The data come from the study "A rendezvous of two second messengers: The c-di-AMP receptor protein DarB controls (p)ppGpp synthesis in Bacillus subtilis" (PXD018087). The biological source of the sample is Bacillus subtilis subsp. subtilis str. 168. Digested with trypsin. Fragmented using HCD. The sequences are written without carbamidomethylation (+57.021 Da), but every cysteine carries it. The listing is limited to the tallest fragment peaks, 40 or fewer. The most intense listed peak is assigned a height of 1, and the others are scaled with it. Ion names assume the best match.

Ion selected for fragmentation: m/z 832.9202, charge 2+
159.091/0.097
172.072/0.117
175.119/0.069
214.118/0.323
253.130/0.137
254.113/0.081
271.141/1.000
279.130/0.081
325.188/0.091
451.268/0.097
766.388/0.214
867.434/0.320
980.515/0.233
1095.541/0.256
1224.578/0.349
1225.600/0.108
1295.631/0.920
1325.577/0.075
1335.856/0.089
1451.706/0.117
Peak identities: y1 = 175.119 | y3 = 451.268 | y5 = 766.388 | y6 = 867.434 | y7 = 980.515 | y8 = 1095.541 | y9 = 1224.578 | y10 = 1295.631 | y12 = 1451.706 | b2 = 214.118 | b3 = 271.141 | b3-18 = 253.130 | b3-17 = 254.113 | internal NG = 172.072 | immonium W = 159.091
Peptide call: VNGVAEDLTWEIYR (prob. 99%)
Modified residues: none
Molecular formula: C75H113N19O24
Theoretical neutral mass: 1663.8206 Da
Precursor mass error: +3.2 ppm
Matched intensity: 91%
Cleavages seen: 10 of 13
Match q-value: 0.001
Source protein: Phosphomethylpyrimidine synthase (thiC, P45740)
Protein's organism: Bacillus subtilis
Residues whose order the peaks leave open: V1-N2, W10-E11, I12-Y13